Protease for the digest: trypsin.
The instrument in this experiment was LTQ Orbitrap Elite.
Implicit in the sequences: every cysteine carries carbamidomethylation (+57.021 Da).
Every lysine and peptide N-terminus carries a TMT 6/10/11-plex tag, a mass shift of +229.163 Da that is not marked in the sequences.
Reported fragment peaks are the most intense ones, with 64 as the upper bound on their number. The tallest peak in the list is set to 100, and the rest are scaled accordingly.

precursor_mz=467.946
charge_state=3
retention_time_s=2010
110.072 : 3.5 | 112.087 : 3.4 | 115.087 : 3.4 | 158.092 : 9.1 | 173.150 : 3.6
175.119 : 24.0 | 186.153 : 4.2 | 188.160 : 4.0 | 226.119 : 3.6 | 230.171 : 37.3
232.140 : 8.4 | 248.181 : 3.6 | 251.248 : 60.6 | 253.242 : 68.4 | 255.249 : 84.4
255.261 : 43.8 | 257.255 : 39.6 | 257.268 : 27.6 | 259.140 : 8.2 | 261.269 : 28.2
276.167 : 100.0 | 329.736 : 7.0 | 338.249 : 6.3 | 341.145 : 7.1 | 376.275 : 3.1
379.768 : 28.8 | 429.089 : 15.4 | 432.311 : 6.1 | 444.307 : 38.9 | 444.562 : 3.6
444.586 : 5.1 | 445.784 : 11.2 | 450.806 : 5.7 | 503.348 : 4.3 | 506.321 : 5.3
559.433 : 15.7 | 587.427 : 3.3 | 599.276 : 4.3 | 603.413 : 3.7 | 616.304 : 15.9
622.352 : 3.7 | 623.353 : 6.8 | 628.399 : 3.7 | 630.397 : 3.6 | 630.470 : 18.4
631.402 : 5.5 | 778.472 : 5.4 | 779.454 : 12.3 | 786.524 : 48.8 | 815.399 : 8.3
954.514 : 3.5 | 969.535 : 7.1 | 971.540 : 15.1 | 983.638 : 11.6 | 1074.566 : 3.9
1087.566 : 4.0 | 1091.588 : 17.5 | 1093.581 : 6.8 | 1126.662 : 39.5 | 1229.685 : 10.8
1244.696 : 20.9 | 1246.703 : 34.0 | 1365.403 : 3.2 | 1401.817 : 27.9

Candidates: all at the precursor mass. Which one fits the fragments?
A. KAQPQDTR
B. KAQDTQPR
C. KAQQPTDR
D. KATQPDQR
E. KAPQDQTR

Candidate A: KAQPQDTR. b and y ions matched to peaks: 9 for A, 6 for B, 7 for C, 4 for D and 6 for E.

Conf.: very strong, 99%
Matched peaks:
112.087	immonium R-NH3
158.092	y1-NH3
175.119	y1
230.171	cleaved tag
259.140	y2-NH3
276.167	y2
329.736	b2²⁺
341.145	internal PQD
506.321	b5²⁺
559.433	a1
587.427	b1
599.276	y5-NH3
616.304	y5
630.470	a2
786.524	b3
815.399	y7
1126.662	b6
1401.817	parent